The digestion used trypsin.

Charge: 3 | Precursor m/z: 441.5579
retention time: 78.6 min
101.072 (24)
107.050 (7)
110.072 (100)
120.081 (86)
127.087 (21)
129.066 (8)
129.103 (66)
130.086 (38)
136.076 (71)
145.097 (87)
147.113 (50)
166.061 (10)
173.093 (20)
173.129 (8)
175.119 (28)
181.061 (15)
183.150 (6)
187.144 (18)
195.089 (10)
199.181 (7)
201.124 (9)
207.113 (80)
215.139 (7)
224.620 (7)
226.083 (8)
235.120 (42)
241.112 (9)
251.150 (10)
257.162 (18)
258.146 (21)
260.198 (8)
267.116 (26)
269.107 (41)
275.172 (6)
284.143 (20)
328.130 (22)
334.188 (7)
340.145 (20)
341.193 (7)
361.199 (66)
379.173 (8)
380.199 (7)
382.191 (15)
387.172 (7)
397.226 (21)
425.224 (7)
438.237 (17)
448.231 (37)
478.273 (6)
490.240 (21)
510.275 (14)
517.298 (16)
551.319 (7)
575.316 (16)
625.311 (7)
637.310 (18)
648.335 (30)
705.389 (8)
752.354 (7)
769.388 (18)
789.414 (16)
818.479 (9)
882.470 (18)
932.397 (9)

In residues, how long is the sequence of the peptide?
The peptide has 11 residues.

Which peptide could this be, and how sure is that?
- TAMHLAM(ox)LYQK (confidence 99%)

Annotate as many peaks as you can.
101.072 is immonium Q | 110.072 is immonium H | 129.103 is y1-18 | 130.086 is y1-17 | 136.076 is immonium Y | 145.097 is a2 | 147.113 is y1 | 173.093 is b2 | 257.162 is y2-18 | 258.146 is y2-17 | 275.172 is y2 | 340.145 is int(AMH) | 382.191 is int(MHL) | 438.237 is y3 | 478.273 is y8-64(2+) | 510.275 is y8(2+) | 551.319 is y4 | 625.311 is b6 | 752.354 is y6-17 | 769.388 is y6 | 818.479 is y7-64 | 882.470 is y7

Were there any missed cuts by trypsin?
Zero.

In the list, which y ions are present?
y1, y2, y3, y4, y6, y7 and y8.